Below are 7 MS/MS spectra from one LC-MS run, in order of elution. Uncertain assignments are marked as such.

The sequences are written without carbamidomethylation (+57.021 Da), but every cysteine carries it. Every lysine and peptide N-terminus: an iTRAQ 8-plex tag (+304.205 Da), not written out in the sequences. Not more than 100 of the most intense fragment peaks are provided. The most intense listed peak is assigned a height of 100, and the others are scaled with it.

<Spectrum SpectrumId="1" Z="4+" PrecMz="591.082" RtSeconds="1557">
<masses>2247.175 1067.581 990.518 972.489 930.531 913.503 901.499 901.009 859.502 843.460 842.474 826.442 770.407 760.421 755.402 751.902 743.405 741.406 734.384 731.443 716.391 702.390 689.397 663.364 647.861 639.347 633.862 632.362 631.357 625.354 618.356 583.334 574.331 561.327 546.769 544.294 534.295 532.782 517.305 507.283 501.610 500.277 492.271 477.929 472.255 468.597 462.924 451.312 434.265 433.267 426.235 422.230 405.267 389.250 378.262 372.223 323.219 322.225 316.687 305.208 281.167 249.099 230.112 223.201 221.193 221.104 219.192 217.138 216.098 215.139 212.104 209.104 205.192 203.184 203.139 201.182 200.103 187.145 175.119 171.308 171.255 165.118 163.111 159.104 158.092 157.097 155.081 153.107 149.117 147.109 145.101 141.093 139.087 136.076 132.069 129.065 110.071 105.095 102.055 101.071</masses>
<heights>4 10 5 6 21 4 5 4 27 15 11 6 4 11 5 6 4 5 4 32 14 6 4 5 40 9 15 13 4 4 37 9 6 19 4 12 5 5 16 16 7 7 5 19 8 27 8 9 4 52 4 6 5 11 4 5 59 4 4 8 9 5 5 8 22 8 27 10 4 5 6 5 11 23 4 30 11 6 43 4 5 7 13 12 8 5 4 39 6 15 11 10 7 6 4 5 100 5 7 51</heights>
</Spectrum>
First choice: AGQAGAVTM[+15.9949]LLQRGLDVNAR - possible, 40%
What each peak is: 101.071 (imm Q), 158.092 (y(1)-17), 175.119 (y(1)), 433.267 (b(2)), 501.610 (y(13)^3), 544.294 (b(3)-17), 561.327 (b(3)), 632.362 (b(4)), 689.397 (b(5)), 743.405 (b(6)-17), 751.902 (y(13)^2), 760.421 (b(6)), 842.474 (b(7)-17), 859.502 (b(7)), 901.009 (y(17)^2)

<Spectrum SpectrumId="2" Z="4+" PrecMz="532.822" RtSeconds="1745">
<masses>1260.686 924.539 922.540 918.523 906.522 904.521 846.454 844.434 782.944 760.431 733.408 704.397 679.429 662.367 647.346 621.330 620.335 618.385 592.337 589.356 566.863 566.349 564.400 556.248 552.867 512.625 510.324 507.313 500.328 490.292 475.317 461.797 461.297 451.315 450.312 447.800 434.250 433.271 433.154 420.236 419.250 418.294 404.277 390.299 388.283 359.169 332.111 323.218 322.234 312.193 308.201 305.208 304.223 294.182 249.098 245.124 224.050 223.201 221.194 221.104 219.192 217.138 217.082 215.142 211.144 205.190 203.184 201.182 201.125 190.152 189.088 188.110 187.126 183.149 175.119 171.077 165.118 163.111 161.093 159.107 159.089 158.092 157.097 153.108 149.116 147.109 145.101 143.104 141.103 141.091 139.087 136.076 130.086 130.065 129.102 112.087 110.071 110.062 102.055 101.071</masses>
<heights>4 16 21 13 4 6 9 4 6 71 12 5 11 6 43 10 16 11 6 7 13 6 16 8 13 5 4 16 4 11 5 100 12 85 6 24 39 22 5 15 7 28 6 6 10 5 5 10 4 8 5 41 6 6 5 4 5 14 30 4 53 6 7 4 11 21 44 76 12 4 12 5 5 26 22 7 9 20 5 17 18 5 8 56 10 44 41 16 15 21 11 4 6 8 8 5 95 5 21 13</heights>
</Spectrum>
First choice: QGKPITSEDIK - confident, 98%
What each peak is: 101.071 (imm Q), 102.055 (imm E), 433.271 (b(1)), 451.315 (y(1)), 461.797 (b(3)^2), 490.292 (b(2)), 510.324 (b(4)^2), 564.400 (y(2)), 566.863 (b(5)^2), 679.429 (y(3)), 782.944 (b(9)^2)

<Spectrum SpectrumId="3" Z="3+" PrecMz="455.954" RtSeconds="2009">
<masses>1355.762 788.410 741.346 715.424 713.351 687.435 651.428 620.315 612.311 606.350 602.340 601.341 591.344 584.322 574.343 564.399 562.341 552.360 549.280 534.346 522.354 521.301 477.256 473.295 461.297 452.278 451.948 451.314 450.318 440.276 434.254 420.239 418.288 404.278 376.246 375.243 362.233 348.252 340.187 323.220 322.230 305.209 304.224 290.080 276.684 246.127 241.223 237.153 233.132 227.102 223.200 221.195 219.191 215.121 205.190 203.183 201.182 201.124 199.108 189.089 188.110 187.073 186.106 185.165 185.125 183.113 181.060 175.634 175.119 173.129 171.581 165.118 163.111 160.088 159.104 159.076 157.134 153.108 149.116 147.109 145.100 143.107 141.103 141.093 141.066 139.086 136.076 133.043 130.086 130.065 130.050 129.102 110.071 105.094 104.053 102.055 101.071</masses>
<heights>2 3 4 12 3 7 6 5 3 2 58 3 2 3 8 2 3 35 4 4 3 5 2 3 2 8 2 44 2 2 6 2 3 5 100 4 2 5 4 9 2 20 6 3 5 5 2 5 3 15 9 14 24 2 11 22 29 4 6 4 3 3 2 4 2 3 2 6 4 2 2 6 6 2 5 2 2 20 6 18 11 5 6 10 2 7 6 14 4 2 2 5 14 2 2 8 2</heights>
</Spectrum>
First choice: APELVTK - probable, 85%
What each peak is: 102.055 (imm E), 276.684 (y(2)^2), 305.209 (tag ion), 348.252 (a(1)), 376.246 (b(1)), 451.314 (y(1)), 473.295 (b(2)), 534.346 (y(2)-18), 552.360 (y(2)), 574.343 (a(3)), 602.340 (b(3)), 651.428 (y(3)), 715.424 (b(4))

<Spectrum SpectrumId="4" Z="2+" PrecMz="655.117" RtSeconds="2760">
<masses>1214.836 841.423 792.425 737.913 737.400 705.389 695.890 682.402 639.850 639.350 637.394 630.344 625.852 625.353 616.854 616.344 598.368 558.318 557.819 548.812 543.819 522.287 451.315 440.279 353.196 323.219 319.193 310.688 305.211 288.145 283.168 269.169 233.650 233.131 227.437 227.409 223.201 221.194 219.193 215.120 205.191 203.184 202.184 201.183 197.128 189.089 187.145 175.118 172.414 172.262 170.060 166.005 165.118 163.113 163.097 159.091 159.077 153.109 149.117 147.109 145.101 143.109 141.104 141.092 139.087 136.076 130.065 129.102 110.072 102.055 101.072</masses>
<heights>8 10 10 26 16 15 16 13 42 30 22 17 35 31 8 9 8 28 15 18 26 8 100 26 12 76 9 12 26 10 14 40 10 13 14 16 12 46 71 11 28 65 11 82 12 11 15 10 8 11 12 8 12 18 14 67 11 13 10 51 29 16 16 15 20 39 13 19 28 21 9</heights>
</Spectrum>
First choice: no reliable match

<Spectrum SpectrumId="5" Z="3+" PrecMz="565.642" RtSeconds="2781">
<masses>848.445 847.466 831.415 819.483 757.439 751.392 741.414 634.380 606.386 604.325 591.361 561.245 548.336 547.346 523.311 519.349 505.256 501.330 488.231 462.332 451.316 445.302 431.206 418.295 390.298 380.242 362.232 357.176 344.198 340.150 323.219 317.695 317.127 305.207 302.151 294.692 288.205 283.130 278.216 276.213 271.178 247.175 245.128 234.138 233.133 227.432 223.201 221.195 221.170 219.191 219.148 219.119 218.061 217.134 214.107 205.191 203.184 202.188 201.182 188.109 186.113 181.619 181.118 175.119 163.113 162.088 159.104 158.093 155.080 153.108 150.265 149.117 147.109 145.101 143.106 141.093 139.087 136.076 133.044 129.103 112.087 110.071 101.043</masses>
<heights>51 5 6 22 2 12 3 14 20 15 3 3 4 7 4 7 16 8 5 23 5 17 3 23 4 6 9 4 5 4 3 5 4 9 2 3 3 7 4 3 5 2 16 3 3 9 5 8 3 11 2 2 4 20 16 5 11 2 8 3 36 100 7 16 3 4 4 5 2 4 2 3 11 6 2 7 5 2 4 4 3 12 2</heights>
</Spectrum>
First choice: unassigned

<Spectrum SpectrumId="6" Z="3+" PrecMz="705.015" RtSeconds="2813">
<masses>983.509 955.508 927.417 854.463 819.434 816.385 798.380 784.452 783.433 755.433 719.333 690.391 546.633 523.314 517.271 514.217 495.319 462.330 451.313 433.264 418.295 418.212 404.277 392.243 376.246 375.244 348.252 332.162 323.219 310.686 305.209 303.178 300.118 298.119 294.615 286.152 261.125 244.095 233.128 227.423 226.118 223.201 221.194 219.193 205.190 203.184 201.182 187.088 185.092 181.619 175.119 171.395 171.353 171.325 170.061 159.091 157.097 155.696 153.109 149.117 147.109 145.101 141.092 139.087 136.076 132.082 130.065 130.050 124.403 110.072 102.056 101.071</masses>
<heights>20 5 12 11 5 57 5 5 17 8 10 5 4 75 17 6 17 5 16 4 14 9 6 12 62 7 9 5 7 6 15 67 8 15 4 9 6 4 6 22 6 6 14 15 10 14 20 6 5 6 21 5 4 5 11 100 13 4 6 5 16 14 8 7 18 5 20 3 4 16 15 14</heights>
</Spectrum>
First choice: AFPYAEWQPSDVDQR - confident, 99%
What each peak is: 101.071 (imm Q), 102.056 (imm E), 136.076 (imm Y), 157.097 (int(PS-28)), 159.091 (imm W), 175.119 (y(1)), 185.092 (int(PS)), 226.118 (int(QP)), 233.128 (int(PY-28)), 261.125 (int(PY)), 286.152 (y(2)-17), 300.118 (int(PSD)), 303.178 (y(2)), 305.209 (tag ion), 332.162 (int(PYA)), 348.252 (a(1)), 376.246 (b(1)), 418.212 (y(3)), 495.319 (a(2)), 514.217 (int(PSDVD)), 517.271 (y(4)), 523.314 (b(2)), 719.333 (y(6)), 755.433 (a(4)), 783.433 (b(4)), 798.380 (y(7)-18), 816.385 (y(7)), 854.463 (b(5)), 927.417 (y(8)-17), 983.509 (b(6))

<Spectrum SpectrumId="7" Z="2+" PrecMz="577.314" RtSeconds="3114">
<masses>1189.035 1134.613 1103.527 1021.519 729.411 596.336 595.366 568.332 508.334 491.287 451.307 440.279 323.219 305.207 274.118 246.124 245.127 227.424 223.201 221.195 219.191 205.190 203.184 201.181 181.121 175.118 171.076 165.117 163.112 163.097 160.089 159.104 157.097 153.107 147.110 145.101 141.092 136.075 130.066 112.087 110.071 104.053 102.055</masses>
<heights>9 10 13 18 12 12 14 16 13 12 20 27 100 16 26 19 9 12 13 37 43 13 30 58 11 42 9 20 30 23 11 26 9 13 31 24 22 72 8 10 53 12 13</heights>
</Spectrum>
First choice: unknown

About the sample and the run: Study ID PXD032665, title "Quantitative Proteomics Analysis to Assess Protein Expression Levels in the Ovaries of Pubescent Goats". The sample originates from Capra hircus. Sample conditions: strain: Anhui white goat; material: ovary; itraq mix: prepubertal and pubertal ovaries. The protease here was trypsin. Instrument used: Q Exactive HF.